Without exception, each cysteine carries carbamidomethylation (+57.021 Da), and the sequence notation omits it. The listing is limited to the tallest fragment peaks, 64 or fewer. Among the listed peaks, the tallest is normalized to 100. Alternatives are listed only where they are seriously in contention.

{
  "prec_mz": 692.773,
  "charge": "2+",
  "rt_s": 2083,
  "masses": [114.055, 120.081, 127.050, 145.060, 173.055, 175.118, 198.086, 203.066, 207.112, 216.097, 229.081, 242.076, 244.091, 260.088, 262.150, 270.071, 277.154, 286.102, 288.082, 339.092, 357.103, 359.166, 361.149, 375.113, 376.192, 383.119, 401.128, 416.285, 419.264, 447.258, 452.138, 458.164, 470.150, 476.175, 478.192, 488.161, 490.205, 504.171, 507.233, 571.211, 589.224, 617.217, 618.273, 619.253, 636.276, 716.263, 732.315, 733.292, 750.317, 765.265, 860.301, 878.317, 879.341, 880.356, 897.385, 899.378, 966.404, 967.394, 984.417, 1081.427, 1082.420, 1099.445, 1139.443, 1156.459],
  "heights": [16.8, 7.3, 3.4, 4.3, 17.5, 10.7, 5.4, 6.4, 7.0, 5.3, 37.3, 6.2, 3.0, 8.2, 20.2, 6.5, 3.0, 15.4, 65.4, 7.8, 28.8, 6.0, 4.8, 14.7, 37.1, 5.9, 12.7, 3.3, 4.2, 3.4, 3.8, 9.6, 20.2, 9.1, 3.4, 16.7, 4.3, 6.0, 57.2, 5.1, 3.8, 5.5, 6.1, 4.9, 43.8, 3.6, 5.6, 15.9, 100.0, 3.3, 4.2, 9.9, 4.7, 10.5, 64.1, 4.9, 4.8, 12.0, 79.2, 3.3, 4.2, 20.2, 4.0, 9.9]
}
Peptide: [+42.0106]-ADGDSFNEMNSR - almost certain, 99%
Matched intensity: 85%; Cleavages seen: 11 of 11; Taxon: Homo sapiens; Precursor neutral mass: 1383.531 Da; Order not fixed by the main ion series: none
Peak annotations: 750.317: y6 | 984.417: y8 | 288.082: DGD internal | 897.385: y7 | 507.233: y4 | 636.276: y5 | 229.081: b2 | 376.192: y3 | 262.150: y2 | 470.150: b5-H2O | 1099.445: y9 | 173.055: DG internal | 114.055: b1 | 488.161: b5 | 733.292: y6-NH3 | 286.102: b3 | 375.113: DGDS internal | 401.128: b4 | 967.394: y8-NH3 | 175.118: y1 | 880.356: y7-NH3 | 1156.459: y10 | 878.317: b8 | 260.088: GDS internal | 120.081: F immonium | 203.066: DS internal | 242.076: GDS-H2O internal | 359.166: y3-NH3 | 383.119: b4-H2O | 617.217: b6-H2O | 216.097: NE-CO internal | 619.253: y5-NH3 | 966.404: y8-H2O | 490.205: y4-NH3 | 145.060: DG-CO internal | 1082.420: y9-NH3 | 860.301: b8-H2O | 1139.443: y10-NH3 | 478.192: SFNE internal | 1081.427: y9-H2O | 244.091: NE internal

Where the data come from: The sample was sourced from Homo sapiens. MS2 fragmentation method: HCD.